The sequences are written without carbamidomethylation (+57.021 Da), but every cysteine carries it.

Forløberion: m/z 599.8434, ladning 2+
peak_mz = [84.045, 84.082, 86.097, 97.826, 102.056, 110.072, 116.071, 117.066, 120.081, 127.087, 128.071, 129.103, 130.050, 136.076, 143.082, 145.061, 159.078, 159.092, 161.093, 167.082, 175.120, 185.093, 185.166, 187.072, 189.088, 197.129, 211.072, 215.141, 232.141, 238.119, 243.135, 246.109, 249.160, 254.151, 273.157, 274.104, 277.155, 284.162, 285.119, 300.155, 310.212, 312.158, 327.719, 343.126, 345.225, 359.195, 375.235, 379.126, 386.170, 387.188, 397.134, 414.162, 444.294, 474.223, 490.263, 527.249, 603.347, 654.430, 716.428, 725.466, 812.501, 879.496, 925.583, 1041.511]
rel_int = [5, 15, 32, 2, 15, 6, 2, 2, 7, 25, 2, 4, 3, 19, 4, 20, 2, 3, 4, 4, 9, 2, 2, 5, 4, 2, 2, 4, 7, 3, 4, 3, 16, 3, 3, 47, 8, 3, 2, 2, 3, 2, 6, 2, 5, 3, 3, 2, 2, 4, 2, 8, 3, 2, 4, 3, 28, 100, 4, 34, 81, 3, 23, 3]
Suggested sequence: SGELSAPIVIGR
P(correct): 0.99
Monoisotopic mass: 1197.6717 Da
Mass error: +0.4 ppm
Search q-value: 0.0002
Labelled peaks:
  84.045 immonium E-H2O
  86.097 immonium L/I
  102.056 immonium E
  117.066 a2
  145.061 b2
  159.078 int(SA)
  175.120 y1
  187.072 int(GE)
  215.141 int(EL-CO)
  232.141 y2
  243.135 int(EL)
  246.109 a3
  274.104 b3
  300.155 int(GEL)
  310.212 int(PIV)
  327.719 y6++
  345.225 y3
  359.195 a4
  387.188 b4
  444.294 y4
  474.223 b5
  527.249 b6-H2O
  654.430 y6
  725.466 y7
  812.501 y8
  925.583 y9

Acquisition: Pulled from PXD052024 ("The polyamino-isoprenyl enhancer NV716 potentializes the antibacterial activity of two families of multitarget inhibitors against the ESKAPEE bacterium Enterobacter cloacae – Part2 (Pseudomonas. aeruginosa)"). Sample species: Pseudomonas aeruginosa BWHPSA046. The sample: strain: PAO1; material: total cell lysate; extract: streptavidin enrichment of desthiobiotin-clicked proteins. Peptides were produced with trypsin as the protease. Spectra from Q Exactive Plus. The peak lists were processed by MaxQuant, which moves fragments of known charge to their 1+ m/z.